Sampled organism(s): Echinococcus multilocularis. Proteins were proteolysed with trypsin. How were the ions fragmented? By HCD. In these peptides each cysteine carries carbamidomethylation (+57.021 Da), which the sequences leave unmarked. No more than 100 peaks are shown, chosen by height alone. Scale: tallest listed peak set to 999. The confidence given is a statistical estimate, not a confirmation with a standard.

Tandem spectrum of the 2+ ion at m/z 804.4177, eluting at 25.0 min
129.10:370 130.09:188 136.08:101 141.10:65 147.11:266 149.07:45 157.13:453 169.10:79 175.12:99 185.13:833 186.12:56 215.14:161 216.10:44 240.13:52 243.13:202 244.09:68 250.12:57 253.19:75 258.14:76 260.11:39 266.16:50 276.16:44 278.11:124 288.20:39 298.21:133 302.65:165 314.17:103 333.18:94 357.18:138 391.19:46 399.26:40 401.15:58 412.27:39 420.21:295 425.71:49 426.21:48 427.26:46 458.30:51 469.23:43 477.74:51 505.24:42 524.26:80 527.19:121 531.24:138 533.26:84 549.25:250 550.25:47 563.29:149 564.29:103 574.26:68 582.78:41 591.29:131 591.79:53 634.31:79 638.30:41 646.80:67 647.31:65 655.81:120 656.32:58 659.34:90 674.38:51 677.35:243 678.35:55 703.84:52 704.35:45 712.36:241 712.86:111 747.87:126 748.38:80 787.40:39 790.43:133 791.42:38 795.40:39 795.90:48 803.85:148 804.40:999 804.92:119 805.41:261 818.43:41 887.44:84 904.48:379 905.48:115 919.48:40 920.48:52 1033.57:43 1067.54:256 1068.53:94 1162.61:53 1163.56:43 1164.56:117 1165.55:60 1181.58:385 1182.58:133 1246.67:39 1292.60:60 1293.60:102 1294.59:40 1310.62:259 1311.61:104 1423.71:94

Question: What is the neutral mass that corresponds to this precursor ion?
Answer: Subtract 1.00728 from the m/z and multiply the result by 2: 1606.821 Da.

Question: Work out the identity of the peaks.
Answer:
y1 +K: 147.11
y2 +E: 276.16
y3 +G: 333.18
y4 +S: 420.21
y5 +E: 549.25
y6 +K: 677.35
y7 +L: 790.43
y8 +N: 904.48
y9 +Y: 1067.54
y10 +N: 1181.58
y10 2+: 591.29
y11 +E: 1310.62
y11 2+: 655.81
y12 +L: 1423.71
y12 2+: 712.36
y13 2+ +A: 747.87
b2 +LA: 185.13
b3 +L: 298.21
b4 +E: 427.26
y1-H2O: 129.10
y1-NH3: 130.09
y2-H2O: 258.14
y5-H2O: 531.24
y6-H2O: 659.34
y8-NH3: 887.44
y10-H2O: 1163.56
y10-NH3: 1164.56
y10-NH3 2+: 582.78
y11-H2O: 1292.60
y11-NH3: 1293.60
y11-H2O 2+: 646.80
y12-NH3 2+: 703.84
a2: 157.13
a4: 399.26
precursor-H2O 2+: 795.40
precursor-NH3 2+: 795.90
internal LE-CO: 215.14
internal EN-CO: 216.10
internal LE: 243.13
internal EN: 244.09
internal NY-CO: 250.12
internal NY: 278.11
internal ALE: 314.17
internal LEN: 357.18
internal YNL: 391.19
internal NYNL: 505.24
immonium Y: 136.08
y10 2+ M+1: 591.79
y11-H2O 2+ M+1: 647.31
y11 2+ M+1: 656.32
y6 M+1: 678.35
y12-NH3 2+ M+1: 704.35
y12 2+ M+1: 712.86
y13 2+ M+1: 748.38
y8 M+1: 905.48
y9 M+1: 1068.53
y10 M+1: 1182.58
y11 M+1: 1311.61

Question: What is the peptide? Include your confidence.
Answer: LALENYNLKESGEK
Assignment confidence: 0.99